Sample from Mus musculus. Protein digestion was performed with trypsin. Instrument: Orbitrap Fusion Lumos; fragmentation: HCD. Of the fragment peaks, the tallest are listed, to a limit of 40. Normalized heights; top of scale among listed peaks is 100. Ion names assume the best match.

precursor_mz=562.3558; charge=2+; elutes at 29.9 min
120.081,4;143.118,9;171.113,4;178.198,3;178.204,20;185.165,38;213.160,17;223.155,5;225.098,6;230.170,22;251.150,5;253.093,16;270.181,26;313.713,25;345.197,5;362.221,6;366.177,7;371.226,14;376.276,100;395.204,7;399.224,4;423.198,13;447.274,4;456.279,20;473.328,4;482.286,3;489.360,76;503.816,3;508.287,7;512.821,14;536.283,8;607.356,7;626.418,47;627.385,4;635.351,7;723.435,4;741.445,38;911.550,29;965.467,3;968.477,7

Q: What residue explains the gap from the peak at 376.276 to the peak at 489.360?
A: Subtraction gives 113.084, which matches the residue mass of leucine or isoleucine (L/I) (113.084).

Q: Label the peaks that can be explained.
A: 143.118 IG-CO internal, 171.113 IG internal, 185.165 a2, 213.160 b2, 223.155 HI-CO internal, 225.098 DH-CO internal, 230.170 cleaved tag, 251.150 HI internal, 253.093 DH internal, 270.181 b3, 362.221 y4-H2O++, 366.177 IDH internal, 371.226 y4++, 376.276 y1, 399.224 IGID internal, 423.198 GIDH internal, 447.274 y6-H2O++, 456.279 y6++, 489.360 y2, 503.816 y7-H2O++, 512.821 y7++, 607.356 a6, 626.418 y3, 635.351 b6, 723.435 y4-H2O, 741.445 y4, 911.550 y6

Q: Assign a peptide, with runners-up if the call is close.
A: VIGIDHIK(tmt) (prob. 99%)

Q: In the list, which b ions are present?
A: b2, b3 and b6.

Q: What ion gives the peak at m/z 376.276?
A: m/z 376.276 corresponds to y1, i.e. the last residue (K), charge 1+.

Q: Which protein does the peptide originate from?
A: Protein-L-isoaspartate(D-aspartate) O-methyltransferase (Pcmt1, P23506), residues 106 to 113.

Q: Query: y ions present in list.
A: y1, y2, y3, y4, y6 and y7.